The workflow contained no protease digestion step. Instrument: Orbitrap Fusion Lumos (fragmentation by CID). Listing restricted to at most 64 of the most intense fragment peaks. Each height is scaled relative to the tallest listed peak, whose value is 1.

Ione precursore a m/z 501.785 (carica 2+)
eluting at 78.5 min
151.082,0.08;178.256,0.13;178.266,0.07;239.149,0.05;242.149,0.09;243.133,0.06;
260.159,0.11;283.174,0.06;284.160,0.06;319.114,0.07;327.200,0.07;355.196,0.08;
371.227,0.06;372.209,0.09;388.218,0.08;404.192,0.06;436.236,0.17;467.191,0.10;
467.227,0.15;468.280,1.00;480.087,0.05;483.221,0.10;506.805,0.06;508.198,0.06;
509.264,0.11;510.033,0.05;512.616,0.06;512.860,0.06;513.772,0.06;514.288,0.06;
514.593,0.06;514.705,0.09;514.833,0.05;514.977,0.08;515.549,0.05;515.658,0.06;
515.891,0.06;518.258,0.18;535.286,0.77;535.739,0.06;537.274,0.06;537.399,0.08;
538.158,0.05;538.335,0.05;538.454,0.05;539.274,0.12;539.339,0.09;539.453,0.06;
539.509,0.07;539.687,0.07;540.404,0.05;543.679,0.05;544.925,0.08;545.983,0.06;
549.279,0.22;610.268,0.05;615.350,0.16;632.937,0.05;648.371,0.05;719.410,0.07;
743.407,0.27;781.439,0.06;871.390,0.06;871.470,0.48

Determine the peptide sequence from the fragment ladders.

The neutral mass is 1001.555 Da for the 2+ precursor at m/z 501.785.

Beginning at water plus a proton (19.018), read the y ions from the C-terminus:
y2 260.159: +241.141 = maybe L/I + Q; order not shown
y3 388.218: +128.059 = Q
y4 535.286: +147.068 = F
y5 648.371: +113.085 = L/I
y6 719.410: +71.039 = A
Last y ion to whole peptide (MH+): 283.15 = a stretch that the mass alone does not identify

From the N-terminus, the b series, with one proton (1.007) as its origin:
b? 284.160: +283.153 = a stretch that the mass alone does not identify
b? 355.196: +71.036 = A
b? 468.280: +113.084 = L/I
b? 615.350: +147.070 = F
b? 743.407: +128.057 = Q
b? 871.470: +128.063 = Q
Remainder from the last b ion to MH+ minus water: 113.08 = L/I

What the steps support is [283.153]ALFQQL; they leave the rest open. Any L could be I.

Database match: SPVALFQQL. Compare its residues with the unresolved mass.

283.153 = SPV (calculated 283.153)
Whole peptide: calculated 1001.555 Da, measured 1001.555.

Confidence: secure
Annotation:
260.159  y2+
388.218  y3+
535.286  y4+
648.371  y5+
719.410  y6+
284.160  b3+
355.196  b4+
468.280  b5+
615.350  b6+
743.407  b7+
871.470  b8+
242.149  y2-H2O+
243.133  y2-NH3+
518.258  y4-NH3+
327.200  a4+
404.192  FQQ internal